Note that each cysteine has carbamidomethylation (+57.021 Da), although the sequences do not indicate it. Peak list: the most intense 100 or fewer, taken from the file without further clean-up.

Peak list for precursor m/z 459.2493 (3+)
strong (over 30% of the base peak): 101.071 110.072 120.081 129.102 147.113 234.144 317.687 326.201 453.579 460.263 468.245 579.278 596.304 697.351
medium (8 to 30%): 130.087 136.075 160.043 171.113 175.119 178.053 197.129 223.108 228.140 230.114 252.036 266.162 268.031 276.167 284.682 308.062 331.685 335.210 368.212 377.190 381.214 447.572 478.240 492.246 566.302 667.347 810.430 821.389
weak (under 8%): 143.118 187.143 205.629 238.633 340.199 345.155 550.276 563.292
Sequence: HKTAQLTQSFSK (99%)
PTMs: none | Formula: C60H98N18O19 | Calculated mass: 1374.7256 Da | Precursor mass error: +0.4 ppm | Matched intensity: 55% | Cleavages seen: 8 of 11 | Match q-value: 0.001 | Neutral mass: 1374.726 Da | Order not fixed by the main ion series: H1-K2, T3-Q5
Labelled peaks: y1 = 147.113 | y2 = 234.144 | y3 = 381.214 | y4 = 468.245 | y5 = 596.304 | y6 = 697.351 | y7 = 810.430 | b2 = 266.162 | b5 = 566.302 | b6++ = 340.199 | y1-H2O = 129.102 | y1-NH3 = 130.087 | y5-NH3 = 579.278 | b6-NH3++ = 331.685 | b10-NH3++ = 563.292 | precursor-NH3+++ = 453.579 | internal TQ = 230.114 | immonium Q = 101.071 | immonium H = 110.072 | immonium F = 120.081

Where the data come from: The analysed material came from Xenopus laevis. Digestion protease: trypsin. Mass spectrometer: Q Exactive.